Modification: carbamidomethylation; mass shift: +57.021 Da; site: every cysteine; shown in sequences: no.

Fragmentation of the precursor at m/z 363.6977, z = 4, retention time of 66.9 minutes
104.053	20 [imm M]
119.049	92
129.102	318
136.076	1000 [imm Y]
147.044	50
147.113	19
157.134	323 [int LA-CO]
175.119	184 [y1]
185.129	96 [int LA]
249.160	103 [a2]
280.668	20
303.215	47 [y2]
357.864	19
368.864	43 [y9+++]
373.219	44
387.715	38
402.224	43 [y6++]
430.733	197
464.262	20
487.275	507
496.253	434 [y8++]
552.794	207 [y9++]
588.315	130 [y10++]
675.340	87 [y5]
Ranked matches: {"YLALGMKNEEKR": "85%", "YIALGMKNEEKR": "10%"}
These differ only by I and L, which have the same mass.
Formula: C63H106N18O19S
Calculated mass: 1450.7602 Da
Precursor error: +1.0 ppm
Share of listed intensity explained: 67%
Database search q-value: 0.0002
From protein: DUF1329 domain-containing protein (PP_0766, Q88PT2)
Protein's organism: Pseudomonas putida
Measured neutral mass: 1450.762 Da
Stretches of unproven order: Y1-L2, G5-M6, N8-E10

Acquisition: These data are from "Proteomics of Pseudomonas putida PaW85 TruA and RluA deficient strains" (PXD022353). Sample: Pseudomonas putida KT2440. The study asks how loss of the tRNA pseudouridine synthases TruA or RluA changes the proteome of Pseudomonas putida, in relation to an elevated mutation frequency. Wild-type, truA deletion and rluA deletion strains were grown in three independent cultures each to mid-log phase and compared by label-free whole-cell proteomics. The protease here was trypsin. Tandem mass spectra were obtained on LTQ Orbitrap XL.